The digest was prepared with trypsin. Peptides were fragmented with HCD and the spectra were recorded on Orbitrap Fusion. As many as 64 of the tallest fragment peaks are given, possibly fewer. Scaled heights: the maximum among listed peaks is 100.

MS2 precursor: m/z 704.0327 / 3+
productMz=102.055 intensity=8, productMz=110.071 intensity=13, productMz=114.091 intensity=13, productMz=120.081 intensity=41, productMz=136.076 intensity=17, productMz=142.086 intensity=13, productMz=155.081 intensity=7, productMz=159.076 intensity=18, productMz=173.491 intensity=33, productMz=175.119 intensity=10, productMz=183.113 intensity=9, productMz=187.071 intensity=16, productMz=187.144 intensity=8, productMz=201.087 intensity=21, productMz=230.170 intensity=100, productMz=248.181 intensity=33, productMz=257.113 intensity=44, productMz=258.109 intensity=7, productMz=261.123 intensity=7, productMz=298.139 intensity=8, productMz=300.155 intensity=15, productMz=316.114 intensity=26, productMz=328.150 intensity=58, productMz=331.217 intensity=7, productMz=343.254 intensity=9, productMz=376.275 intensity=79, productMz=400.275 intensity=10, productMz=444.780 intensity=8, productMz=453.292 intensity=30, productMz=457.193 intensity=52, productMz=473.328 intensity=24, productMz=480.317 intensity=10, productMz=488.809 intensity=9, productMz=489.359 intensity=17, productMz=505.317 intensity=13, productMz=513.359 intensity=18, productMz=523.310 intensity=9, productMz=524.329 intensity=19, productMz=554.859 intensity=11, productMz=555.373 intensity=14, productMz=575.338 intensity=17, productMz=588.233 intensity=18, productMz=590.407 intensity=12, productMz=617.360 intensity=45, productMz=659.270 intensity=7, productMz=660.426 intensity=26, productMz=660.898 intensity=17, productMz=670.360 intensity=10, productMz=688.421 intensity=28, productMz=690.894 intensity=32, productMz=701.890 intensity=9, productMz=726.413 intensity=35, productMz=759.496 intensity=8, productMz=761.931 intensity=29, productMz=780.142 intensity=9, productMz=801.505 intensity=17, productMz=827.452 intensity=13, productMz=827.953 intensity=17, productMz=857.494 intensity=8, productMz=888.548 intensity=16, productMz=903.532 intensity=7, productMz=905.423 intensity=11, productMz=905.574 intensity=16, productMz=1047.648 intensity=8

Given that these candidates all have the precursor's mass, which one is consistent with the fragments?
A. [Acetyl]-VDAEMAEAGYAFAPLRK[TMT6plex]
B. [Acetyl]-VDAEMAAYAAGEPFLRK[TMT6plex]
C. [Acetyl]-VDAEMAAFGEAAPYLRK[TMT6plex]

Option C, [Acetyl]-VDAEMAAFGEAAPYLRK[TMT6plex].

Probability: 0.98
Explained peaks:
102.055,imm. E
114.091,a1
120.081,imm. F
136.076,imm. Y
142.086,b1
159.076,internal DA-CO
187.071,internal DA
201.087,internal AE
230.170,whole tag
257.113,b2
258.109,internal GEA
261.123,internal PY
300.155,a3
316.114,internal DAE
328.150,b3
376.275,y1
444.780,y5-NH3^2
453.292,y5^2
457.193,b4
488.809,y6^2
524.329,y7^2
588.233,b5
617.360,y9^2
659.270,b6
690.894,y10^2
726.413,y11^2
761.931,y12^2
827.452,y13^2
827.953,y13^2 isotope
888.548,y5-NH3
905.574,y5
1047.648,y7